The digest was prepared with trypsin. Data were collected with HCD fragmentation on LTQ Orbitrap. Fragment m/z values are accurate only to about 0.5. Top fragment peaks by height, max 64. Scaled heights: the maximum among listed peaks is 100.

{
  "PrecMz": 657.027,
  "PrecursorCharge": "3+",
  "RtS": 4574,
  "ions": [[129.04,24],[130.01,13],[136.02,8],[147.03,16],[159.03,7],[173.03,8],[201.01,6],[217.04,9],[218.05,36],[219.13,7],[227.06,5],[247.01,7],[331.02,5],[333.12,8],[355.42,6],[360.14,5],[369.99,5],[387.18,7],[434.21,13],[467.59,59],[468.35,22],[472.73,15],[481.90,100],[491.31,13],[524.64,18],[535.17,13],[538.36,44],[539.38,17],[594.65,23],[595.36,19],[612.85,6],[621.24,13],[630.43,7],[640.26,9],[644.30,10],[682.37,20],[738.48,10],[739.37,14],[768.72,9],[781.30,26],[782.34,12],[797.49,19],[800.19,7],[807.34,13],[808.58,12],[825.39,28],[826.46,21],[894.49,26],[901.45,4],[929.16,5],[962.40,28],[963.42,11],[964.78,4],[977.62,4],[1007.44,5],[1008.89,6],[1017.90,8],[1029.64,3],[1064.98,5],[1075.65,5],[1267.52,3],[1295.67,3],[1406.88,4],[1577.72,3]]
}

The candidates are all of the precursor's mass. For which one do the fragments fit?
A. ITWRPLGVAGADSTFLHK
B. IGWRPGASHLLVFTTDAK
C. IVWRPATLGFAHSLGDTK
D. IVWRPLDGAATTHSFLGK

B fits best. Matched fragment ions of the b and y series: 1 for A, 20 for B, 1 for C and 4 for D.

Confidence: very strong
Peak identities:
y1 147.03
y2 218.05
y3 333.12
y4 434.21
y5 535.17
y6 682.37
y7 781.30
y8 894.49
y9 1007.44
b8 825.39
b9 962.40
b9^2 481.90
b10 1075.65
b10^2 538.36
b12^2 644.30
b14^2 768.72
y1-H2O 129.04
y2-NH3 201.01
b9-H2O^2 472.73
b8-H2O or y15^2 807.34
immonium W 159.03
y7 13C 782.34
b9 13C 963.42